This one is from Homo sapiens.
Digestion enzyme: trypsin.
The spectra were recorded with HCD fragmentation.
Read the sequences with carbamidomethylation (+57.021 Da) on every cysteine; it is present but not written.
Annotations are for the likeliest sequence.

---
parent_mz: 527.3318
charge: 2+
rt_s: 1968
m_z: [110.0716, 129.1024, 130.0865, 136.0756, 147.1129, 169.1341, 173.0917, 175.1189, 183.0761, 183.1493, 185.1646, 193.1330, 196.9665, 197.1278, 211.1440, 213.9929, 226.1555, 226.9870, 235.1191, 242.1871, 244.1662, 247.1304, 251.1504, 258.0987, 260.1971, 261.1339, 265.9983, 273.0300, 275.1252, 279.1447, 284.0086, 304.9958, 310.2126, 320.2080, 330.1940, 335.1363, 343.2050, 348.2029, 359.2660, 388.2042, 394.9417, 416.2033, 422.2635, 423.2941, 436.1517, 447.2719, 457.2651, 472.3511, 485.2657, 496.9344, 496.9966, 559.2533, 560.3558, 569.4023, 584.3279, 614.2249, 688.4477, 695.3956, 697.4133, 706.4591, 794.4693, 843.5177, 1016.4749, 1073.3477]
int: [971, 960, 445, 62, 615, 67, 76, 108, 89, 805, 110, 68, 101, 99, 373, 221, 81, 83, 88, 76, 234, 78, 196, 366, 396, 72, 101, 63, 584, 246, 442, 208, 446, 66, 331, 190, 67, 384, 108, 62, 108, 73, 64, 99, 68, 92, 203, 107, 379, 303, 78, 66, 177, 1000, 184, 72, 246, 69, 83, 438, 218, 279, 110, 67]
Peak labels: 110.0716 is H immonium | 129.1024 is y1-H2O | 130.0865 is y1-NH3 | 147.1129 is y1 | 183.1493 is a2 | 193.1330 is b2-H2O | 211.1440 is b2 | 235.1191 is int. HP | 242.1871 is y2-H2O | 247.1304 is int. HH-CO | 251.1504 is int. IH | 260.1971 is y2 | 275.1252 is int. HH | 310.2126 is int. PLV | 320.2080 is a3 | 330.1940 is b3-H2O | 348.2029 is b3 | 359.2660 is y3 | 422.2635 is y7++ | 423.2941 is int. PLVL | 447.2719 is int. HPLV | 457.2651 is a4 | 472.3511 is y4 | 485.2657 is b4 | 569.4023 is y5 | 695.3956 is b6 | 706.4591 is y6 | 794.4693 is b7 | 843.5177 is y7
Sequence: PIHHPLVLK
Confidence in the match: almost certain
Alternatives: nothing close
PTMs: none
Formula: C51H84N14O10
Precursor mass error: -0.4 ppm
Bond coverage: 7 of 8
Source protein: Uncharacterized protein C12orf50 (C12orf50, Q8NA57)
Neutral mass: 1052.649 Da
Order not shown by the fragments: P1-I2